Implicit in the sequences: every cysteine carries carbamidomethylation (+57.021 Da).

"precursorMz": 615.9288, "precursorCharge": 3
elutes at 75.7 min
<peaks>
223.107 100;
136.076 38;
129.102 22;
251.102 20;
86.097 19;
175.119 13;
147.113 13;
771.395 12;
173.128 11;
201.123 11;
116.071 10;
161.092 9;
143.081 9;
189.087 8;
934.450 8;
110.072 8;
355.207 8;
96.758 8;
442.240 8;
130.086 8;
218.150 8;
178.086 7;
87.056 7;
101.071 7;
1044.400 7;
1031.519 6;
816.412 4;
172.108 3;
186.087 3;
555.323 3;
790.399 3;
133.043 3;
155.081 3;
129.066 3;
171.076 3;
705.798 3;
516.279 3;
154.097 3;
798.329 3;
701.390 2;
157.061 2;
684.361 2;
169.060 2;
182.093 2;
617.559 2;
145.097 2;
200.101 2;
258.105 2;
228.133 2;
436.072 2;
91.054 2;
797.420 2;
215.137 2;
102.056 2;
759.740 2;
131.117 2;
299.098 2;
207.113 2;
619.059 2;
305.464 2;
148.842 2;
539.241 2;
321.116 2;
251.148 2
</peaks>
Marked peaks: {"y1 +K": 147.113, "y2 +A": 218.150, "y3 +H": 355.207, "y4 +S": 442.240, "y5 +L": 555.323, "y6 +E": 684.361, "y7 +S": 771.395, "y8 +Y": 934.450, "y12++": 705.798, "y14++ +AN": 798.329, "b2 +SY": 251.102, "y1-H2O": 129.102, "y1-NH3": 130.086, "y2-NH3": 201.123, "y9-NH3++": 539.241, "a2": 223.107, "AN internal": 186.087, "Imm-L/I": 86.097, "Imm-N": 87.056, "Imm-E": 102.056, "Imm-H": 110.072, "Imm-C(cam)": 133.043, "Imm-Y": 136.076}
Putative peptide: SYANSDNCYSELSHAK
Match probability: 99%
Modified residues: only the fixed ones; Chemical formula: C76H112N22O30S; Share of listed intensity explained: 66%; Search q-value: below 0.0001; Measured neutral mass: 1844.765 Da; Order taken from the database: S1-Y2, A3-N4, S5-C8

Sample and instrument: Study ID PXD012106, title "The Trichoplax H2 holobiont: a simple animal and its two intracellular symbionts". Species of origin: Trichoplax sp. H2. Sample conditions: material: whole animals. The proteins were cleaved with trypsin. MS instrument: Q Exactive | fragmentation: HCD.